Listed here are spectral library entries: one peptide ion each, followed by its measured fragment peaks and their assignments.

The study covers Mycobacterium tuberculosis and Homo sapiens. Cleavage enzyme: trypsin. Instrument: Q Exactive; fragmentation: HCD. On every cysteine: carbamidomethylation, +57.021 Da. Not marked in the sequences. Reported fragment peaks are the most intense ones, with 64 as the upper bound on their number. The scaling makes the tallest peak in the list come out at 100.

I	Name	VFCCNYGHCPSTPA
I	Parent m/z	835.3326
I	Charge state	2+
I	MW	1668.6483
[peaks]
110.072   5% (Imm-H);
120.081   32% (Imm-F);
133.043   19% (Imm-C(cam));
136.076   5% (Imm-Y);
165.102   4%;
167.081   3%;
171.113   2% (TP-28 internal);
175.119   3%;
178.065   5%;
187.108   100% (y2);
195.088   4% (GH internal);
199.108   3% (TP internal);
219.149   25% (a2);
247.145   10% (b2);
268.129   3%;
270.144   3% (y3-18);
288.156   8% (y3);
298.098   4% (HC internal);
308.107   4% (FC internal);
321.071   3% (CC internal);
327.113   2%;
339.167   2%;
355.119   7% (GHC internal);
358.152   2% (YGH internal);
407.175   6% (b3);
428.158   2%;
435.110   3% (CCN internal);
476.648   3%;
518.184   3% (YGHC internal);
550.180   2%;
559.683   2%;
598.174   3% (CCNY internal);
604.233   5%;
622.237   3%;
632.218   6%;
640.252   2%;
764.256   6%;
792.257   11%;
799.283   2%;
809.285   2%;
826.341   2%;
924.286   3%;
935.253   2%;
952.288   8%;
953.279   2%;
1010.395   6% (a8);
1038.387   9% (b8);
1055.414   3%;
1059.377   3%;
1099.351   3%;
1107.404   2%;
1170.425   5% (a9);
1181.393   2% (b9-17);
1198.425   10% (b9);
1219.408   4%;
1237.413   2%;
1263.492   2% (y11);
1364.479   3%;
1382.499   2% (b11);
1423.509   2% (y12);
1439.527   2%;
1455.559   2% (a12);
1465.540   5% (b12-18);
1483.558   3% (b12)
Confidence: very strong, 99%

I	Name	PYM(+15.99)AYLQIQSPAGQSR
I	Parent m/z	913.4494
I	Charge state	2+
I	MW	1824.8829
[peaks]
101.071   6% (Imm-Q);
125.474   7%;
125.485   24%;
126.054   7%;
129.102   8%;
133.319   6%;
136.076   46% (Imm-Y);
138.055   10%;
150.763   6%;
158.092   7% (y1-17);
172.528   6%;
175.119   11% (y1);
210.644   6%;
226.119   8% (PAG internal);
233.129   75% (a2);
242.148   7% (LQ internal);
261.124   56% (b2);
262.151   7% (y2);
332.163   9%;
344.160   26% (b3-64);
382.142   43% (YM(+15.99)A internal);
408.159   97% (b3);
410.136   10%;
447.230   11% (y4);
479.197   60% (b4);
501.908   18%;
543.207   7%;
550.265   11%;
561.297   9%;
578.263   12% (b5-64);
586.328   12%;
594.322   8%;
598.291   11% (y6-17);
614.262   46%;
615.326   73% (y6);
642.247   43%;
702.351   64% (y7);
747.355   10%;
755.345   15% (b6);
812.399   12% (y8-18);
813.382   28% (y8-17);
830.411   74% (y8);
872.426   8%;
883.393   14% (b7);
900.514   9%;
943.501   87% (y9);
944.493   25%;
980.888   8%;
1053.537   8% (y10-18);
1054.540   18% (y10-17);
1071.552   100% (y10);
1125.512   12%;
1170.606   9%;
1184.636   87% (y11);
1224.596   12%;
1322.695   8%;
1347.702   56% (y12);
1418.735   53% (y13);
1501.757   10%;
1826.540   7%
Confidence: very strong, 99%

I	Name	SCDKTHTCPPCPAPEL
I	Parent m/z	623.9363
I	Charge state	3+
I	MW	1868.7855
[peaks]
101.071   8%;
105.066   17%;
110.071   12% (Imm-H);
115.087   15%;
116.017   8%;
120.081   13%;
125.471   6%;
129.066   7%;
129.102   22%;
131.081   7%;
132.102   21% (y1);
133.043   21% (Imm-C(cam));
136.076   28%;
141.102   9%;
147.113   15%;
169.097   10%;
173.128   4%;
175.119   17%;
197.129   12%;
199.108   67%;
201.124   5%;
212.139   13%;
227.103   100%;
230.096   14%;
243.134   37% (y2-18);
244.093   8%;
248.070   15% (b2);
251.102   11%;
258.089   15%;
260.195   14%;
261.144   10% (y2);
264.134   12%;
327.149   21%;
340.185   13% (y3-18);
346.176   34%;
355.144   28% (CPP internal);
358.197   94% (y3);
364.188   16%;
373.280   8%;
449.277   9%;
450.188   5%;
495.239   13%;
495.688   14% (b8(2+));
498.716   7%;
501.920   7%;
523.230   14% (PPCPA internal);
535.209   8% (b9-18(2+));
544.217   26% (b9(2+));
569.250   9%;
592.247   9%;
592.745   12% (b10(2+));
601.256   19%;
605.352   8%;
627.255   21%;
658.762   14%;
672.759   27% (b11(2+));
732.313   27%;
756.802   7% (b13(2+));
845.387   13%;
880.495   7%;
916.436   4%;
972.357   9% (b8-18);
990.379   22% (b8);
991.370   10%
Confidence: very strong, 99%

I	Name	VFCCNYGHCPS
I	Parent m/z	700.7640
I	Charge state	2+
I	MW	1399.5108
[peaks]
103.054   4%;
110.072   12% (Imm-H);
120.081   100% (Imm-F);
129.102   4%;
133.043   41% (Imm-C(cam));
136.076   18% (Imm-Y);
155.092   2%;
165.102   15%;
175.120   3%;
178.065   14%;
191.118   2%;
195.088   9% (GH internal);
203.103   41% (y2);
219.149   59% (a2);
247.145   19% (b2);
249.160   5%;
258.091   2% (CP internal);
270.102   2% (y5-18(2+));
284.123   2%;
291.079   4%;
298.097   13% (HC internal);
308.106   8% (FC internal);
316.165   2%;
321.069   8% (CC internal);
345.122   6% (y3-18);
355.119   19% (GHC internal);
358.152   7% (YGH internal);
363.133   19% (y3);
407.173   9% (b3);
435.113   9% (CCN internal);
438.143   2% (CNY internal);
462.649   4%;
472.192   5% (NYGH internal);
476.648   4%;
500.191   10% (y4);
502.371   2%;
518.183   7% (YGHC internal);
522.177   2%;
523.260   7%;
557.214   10% (y5);
577.693   7% (y9(2+));
598.174   4% (CCNY internal);
604.229   6%;
615.198   4%;
632.225   18%;
636.346   4%;
649.255   2%;
655.200   2%;
720.275   6% (y6);
747.228   4%;
764.262   16%;
775.232   7%;
792.255   26%;
809.282   7%;
834.312   5% (y7);
907.265   2%;
924.285   10%;
935.255   5%;
952.288   15%;
954.440   2%;
977.310   4%;
994.350   14% (y8);
1099.349   2%;
1154.380   17% (y9)
Confidence: very strong, 99%